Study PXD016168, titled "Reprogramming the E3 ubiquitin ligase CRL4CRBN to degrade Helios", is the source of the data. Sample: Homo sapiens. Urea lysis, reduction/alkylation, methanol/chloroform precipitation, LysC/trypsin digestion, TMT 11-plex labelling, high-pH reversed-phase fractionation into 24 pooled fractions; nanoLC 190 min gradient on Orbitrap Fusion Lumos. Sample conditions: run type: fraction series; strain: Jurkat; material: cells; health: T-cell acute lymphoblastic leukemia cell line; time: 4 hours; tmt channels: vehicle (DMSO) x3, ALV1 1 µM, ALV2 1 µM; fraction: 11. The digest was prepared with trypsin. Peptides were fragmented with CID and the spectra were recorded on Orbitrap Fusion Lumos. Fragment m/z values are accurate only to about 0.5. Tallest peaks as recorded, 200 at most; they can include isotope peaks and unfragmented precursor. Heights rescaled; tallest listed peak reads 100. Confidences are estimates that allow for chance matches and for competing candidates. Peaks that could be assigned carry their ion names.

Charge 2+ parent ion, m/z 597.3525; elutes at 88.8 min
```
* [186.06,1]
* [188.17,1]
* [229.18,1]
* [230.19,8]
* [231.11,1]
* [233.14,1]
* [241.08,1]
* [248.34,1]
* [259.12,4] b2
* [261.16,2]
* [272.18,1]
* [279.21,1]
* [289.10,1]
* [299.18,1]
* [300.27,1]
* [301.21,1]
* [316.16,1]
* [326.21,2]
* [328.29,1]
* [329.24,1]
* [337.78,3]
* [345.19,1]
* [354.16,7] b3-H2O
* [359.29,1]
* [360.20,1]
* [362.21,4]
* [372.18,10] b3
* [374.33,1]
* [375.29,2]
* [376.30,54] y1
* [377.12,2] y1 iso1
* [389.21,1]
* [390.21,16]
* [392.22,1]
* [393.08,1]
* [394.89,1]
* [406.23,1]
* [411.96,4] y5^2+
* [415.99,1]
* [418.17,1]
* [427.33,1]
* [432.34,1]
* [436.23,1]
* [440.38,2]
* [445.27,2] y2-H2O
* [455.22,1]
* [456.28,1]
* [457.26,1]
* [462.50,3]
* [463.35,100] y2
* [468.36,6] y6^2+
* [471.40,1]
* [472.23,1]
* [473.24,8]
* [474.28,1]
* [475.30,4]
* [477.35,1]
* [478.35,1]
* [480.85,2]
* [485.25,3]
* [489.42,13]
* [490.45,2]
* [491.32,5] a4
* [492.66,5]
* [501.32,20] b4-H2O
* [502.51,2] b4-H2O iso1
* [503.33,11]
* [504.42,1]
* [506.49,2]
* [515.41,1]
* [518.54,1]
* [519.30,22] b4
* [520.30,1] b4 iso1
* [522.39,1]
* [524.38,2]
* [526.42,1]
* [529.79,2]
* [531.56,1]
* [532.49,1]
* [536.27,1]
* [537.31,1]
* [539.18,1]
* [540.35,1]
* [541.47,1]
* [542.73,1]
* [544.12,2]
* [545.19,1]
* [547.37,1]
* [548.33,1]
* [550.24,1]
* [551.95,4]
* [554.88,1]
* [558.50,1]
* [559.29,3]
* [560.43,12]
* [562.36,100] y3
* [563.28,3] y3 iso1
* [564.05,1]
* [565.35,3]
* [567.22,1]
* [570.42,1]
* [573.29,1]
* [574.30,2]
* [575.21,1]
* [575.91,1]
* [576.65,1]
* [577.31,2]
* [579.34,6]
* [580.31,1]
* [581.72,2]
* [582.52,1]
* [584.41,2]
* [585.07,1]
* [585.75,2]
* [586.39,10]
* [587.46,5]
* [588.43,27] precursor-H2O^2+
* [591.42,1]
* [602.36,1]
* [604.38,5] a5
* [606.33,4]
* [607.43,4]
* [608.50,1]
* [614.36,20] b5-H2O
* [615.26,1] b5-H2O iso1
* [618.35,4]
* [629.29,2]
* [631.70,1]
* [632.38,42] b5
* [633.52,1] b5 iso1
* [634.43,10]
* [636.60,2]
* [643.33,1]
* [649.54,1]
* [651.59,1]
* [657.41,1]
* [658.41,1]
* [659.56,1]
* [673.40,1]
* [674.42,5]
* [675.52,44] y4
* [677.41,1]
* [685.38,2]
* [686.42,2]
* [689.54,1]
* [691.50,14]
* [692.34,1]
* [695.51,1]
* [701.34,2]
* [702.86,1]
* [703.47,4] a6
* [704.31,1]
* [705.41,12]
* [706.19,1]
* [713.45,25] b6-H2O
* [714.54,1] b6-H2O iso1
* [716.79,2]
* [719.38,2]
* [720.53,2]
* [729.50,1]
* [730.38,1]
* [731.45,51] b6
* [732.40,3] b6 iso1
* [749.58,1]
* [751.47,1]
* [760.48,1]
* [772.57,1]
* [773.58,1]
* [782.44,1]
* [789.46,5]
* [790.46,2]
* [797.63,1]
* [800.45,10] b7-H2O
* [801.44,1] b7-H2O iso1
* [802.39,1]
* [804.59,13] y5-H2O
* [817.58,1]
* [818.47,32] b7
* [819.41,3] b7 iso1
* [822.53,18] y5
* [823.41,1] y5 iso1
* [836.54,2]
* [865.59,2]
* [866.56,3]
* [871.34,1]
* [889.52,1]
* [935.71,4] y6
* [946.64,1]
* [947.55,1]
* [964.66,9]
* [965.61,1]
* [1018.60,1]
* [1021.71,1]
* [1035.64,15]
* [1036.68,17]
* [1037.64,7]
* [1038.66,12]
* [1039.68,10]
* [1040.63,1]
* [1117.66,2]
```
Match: EELFIVSK(tmt) [confident]
Modified residues: a TMT 6/10/11-plex tag on K8
Elemental formula: C53[13C]4H93N10[15N]O16
Calculated mass: 1192.6906 Da
Mass error: -0.2 ppm
Backbone bonds with an ion: 6 of 7
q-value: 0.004
Organism: Homo sapiens
Precursor neutral mass: 1192.690 Da